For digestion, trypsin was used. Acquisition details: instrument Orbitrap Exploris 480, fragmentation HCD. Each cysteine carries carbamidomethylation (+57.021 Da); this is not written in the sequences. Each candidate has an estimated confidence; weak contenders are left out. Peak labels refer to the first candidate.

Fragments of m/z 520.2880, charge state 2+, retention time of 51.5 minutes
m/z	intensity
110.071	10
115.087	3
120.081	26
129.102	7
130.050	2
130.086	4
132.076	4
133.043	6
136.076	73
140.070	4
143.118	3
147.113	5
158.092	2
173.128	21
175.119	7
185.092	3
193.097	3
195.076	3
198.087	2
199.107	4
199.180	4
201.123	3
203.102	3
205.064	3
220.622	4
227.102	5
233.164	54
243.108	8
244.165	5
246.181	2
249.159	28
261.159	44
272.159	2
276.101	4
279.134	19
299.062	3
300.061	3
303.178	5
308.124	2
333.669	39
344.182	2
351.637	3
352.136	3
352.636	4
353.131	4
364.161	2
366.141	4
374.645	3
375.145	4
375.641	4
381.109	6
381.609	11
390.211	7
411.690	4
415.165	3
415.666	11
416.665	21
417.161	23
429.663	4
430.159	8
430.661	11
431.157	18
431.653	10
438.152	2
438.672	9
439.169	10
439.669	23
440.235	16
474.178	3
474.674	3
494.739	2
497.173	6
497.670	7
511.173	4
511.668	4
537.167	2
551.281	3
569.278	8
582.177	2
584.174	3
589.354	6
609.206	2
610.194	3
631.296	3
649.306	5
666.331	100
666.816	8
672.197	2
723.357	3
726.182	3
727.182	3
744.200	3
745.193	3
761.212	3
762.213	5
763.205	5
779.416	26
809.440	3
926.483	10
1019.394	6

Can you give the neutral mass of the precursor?
In daltons, 1038.561, from (m/z − 1.00728) × 2.

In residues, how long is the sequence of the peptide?
9 residues long.

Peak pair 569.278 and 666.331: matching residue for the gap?
Spacing 97.053 -> proline (P), residue mass 97.053.

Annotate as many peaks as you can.
immonium H 110.071
immonium F 120.081
y1-NH3 158.092
y1 175.119
y4++ 220.622
a2 233.164
b2 261.159
y3 303.178
y6++ 333.669
int(PEH) 364.161
y7++ 390.211
y4 440.235
y5 569.278
y6-NH3 649.306
y6 666.331
y7 779.416
y8 926.483

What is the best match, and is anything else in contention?
IFLPEHAGR (99%)

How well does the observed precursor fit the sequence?
The error is +0.4 ppm relative to the theoretical m/z of 520.2878.

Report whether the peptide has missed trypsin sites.
Missed cleavages: none.

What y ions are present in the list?
y1, y3, y4, y5, y6, y7 and y8.

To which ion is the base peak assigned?
m/z 666.331 is labelled y6, which refers to the last 6 residues (PEHAGR), charge 1+.